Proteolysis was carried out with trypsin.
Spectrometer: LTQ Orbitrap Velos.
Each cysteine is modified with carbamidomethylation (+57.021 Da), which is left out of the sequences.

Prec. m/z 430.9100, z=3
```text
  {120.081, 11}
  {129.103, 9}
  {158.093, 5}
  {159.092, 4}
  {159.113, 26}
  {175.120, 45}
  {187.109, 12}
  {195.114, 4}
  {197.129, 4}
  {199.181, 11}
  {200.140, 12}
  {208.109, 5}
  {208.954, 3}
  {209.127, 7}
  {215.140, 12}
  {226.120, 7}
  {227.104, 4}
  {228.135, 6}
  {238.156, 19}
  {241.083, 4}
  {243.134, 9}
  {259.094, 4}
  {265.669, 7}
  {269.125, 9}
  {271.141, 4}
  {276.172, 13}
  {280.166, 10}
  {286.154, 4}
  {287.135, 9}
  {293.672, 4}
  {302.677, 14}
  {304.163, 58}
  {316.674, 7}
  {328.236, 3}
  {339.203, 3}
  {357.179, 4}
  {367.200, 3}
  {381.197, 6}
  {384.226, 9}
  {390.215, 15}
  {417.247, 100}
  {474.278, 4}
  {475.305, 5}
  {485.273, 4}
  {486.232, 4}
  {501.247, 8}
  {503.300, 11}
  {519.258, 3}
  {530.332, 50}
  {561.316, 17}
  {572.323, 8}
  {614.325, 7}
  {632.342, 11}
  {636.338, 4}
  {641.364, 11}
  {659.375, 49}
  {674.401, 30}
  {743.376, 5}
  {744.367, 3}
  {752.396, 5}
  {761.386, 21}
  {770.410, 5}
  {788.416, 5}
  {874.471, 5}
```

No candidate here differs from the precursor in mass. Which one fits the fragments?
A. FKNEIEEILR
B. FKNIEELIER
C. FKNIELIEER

Pick B, FKNIEELIER. b and y ions matched: 12 for A, 17 for B and 10 for C.

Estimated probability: 99%
Ions assigned:
y3 417.247
y2 304.163
y4 530.332
y5 659.375
y1 175.120
b6 761.386
b3 390.215
b2 276.172
internal-NI-CO 200.140
internal-IE-CO 215.140
b4 503.300
b5 632.342
y5-H2O 641.364
Imm-F 120.081
y2-NH3 287.135
internal-IE 243.134
y9 2+ 572.323
y3 2+ 209.127
y4 2+ 265.669
b5 2+ 316.674
internal-NI 228.135
b6 2+ 381.197
b7 874.471
b6-H2O 743.376
y6 788.416
y1-NH3 158.093
y6-H2O 770.410
a4 475.305
internal-EE 259.094
internal-EE-H2O 241.083
b8-H2O 2+ 485.273
internal-NIE 357.179
y2-H2O 286.154